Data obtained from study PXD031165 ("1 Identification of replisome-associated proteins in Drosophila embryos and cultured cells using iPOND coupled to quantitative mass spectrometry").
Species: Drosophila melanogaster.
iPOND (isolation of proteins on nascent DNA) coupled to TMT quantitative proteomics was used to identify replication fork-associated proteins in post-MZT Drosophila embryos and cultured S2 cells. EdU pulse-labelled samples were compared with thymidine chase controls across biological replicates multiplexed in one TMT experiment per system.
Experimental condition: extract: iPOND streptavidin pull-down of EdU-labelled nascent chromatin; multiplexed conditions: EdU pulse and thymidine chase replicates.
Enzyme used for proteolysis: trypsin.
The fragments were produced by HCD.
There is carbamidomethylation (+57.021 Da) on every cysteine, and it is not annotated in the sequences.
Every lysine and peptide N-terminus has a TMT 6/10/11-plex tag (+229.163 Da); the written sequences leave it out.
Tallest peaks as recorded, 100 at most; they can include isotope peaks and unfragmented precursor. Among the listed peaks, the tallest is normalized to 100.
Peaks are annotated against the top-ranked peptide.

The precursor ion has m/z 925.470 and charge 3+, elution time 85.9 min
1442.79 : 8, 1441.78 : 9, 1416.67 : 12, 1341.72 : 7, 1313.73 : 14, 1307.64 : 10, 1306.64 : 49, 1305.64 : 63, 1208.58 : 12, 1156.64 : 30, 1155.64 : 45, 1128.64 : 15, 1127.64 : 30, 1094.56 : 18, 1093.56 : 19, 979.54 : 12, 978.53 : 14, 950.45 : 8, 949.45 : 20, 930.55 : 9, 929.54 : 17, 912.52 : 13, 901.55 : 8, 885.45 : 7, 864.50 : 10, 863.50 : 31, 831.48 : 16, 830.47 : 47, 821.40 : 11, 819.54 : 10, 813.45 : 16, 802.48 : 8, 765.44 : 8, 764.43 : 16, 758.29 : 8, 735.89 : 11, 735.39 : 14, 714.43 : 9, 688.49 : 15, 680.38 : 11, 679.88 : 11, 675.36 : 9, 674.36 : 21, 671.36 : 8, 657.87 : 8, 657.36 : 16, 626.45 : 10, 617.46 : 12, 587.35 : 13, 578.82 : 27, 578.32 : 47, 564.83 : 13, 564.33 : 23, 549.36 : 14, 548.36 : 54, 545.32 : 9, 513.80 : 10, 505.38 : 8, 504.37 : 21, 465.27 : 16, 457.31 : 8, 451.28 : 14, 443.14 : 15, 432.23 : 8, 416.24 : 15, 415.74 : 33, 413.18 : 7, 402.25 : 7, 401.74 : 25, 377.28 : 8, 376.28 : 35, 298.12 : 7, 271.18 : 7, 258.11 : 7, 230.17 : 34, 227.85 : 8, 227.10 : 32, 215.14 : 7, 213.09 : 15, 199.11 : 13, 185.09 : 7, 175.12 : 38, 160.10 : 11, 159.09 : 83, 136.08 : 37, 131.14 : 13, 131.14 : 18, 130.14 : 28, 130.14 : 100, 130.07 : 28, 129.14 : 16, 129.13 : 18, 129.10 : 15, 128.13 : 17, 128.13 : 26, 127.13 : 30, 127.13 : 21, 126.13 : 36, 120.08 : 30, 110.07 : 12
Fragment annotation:
120.08: imm F
126.13: reporter ion
127.13: reporter ion
127.13: reporter ion
128.13: reporter ion
128.13: reporter ion
129.13: reporter ion
129.14: reporter ion
130.14: reporter ion
130.14: reporter ion
131.14: reporter ion
131.14: reporter ion
159.09: imm W
160.10: imm W iso1
175.12: y1+
185.09: internal-PD-CO
199.11: internal-PE-CO
213.09: internal-PD
227.10: internal-PE
230.17: cleaved tag
271.18: y2-NH3+
413.18: internal-PEW
415.74: b5++
416.24: b5++ iso1
443.14: internal-PDDD
457.31: b2+
465.27: b6++
513.80: b7++
548.36: y4+
549.36: y4+ iso1
578.32: b8++
578.82: b8++ iso1
587.35: b3-NH3+
671.36: b9++
735.39: b10++
735.89: b10++ iso1
764.43: y6+
765.44: y6+ iso1
802.48: a5+
813.45: b5-NH3+
830.47: b5+
831.48: b5+ iso1
863.50: y7+
864.50: y7+ iso1
901.55: a6+
912.52: b6-NH3+
929.54: b6+
930.55: b6+ iso1
978.53: y8+
979.54: y8+ iso1
1093.56: y9+
1094.56: y9+ iso1
1127.64: a8+
1128.64: a8+ iso1
1155.64: b8+
1156.64: b8+ iso1
1208.58: y10+
1305.64: y11+
1306.64: y11+ iso1
1307.64: y11+ iso2
1313.73: a9+
1341.72: b9+
1416.67: y12-NH3+
Interpretation: ARFPEVPEWQPDDDVTDFILR
Chance of being right: 99%
Calculated monoisotopic mass: 2773.3914 Da
Explained intensity: 74%
From protein: DNA-directed RNA polymerase I subunit RPA2 (Polr1B, P20028)
Protein positions: 309-329
Species: Drosophila melanogaster
Order not shown by the fragments: A1-R2, F3-E5, T16-D17, F18-L20